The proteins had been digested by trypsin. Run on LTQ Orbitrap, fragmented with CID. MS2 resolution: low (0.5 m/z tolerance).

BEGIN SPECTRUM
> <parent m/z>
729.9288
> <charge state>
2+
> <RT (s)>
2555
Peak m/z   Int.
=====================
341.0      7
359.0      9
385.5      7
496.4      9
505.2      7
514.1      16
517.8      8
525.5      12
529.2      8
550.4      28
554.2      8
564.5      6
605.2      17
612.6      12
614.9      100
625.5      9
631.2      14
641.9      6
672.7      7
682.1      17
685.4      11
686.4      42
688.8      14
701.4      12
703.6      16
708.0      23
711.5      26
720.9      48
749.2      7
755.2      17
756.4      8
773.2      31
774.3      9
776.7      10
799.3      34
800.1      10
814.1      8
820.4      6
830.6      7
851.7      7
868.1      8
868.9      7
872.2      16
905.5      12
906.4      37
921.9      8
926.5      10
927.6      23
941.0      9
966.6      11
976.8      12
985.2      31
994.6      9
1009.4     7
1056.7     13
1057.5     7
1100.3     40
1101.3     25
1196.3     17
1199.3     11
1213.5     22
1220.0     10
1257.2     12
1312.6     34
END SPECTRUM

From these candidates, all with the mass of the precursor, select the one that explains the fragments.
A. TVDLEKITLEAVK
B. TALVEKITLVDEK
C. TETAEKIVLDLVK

TETAEKIVLDLVK (C). Matched fragment ions of the b and y series: 5 for A, 4 for B and 15 for C.

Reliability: 99%
Fragment matches: y3-H2O (341.0), y3 (359.0), b5-H2O (514.1), y10++ (564.5), y11++ (614.9), y6 (686.4), precursor-H2O++ (720.9), b7-H2O (755.2), b7-H2O isotope (756.4), b7 (773.2), b7 isotope (774.3), y7 (799.3), b8 (872.2), y8 (927.6), b9 (985.2), b10 (1100.3), b10 isotope (1101.3), b11 (1213.5), b12 (1312.6)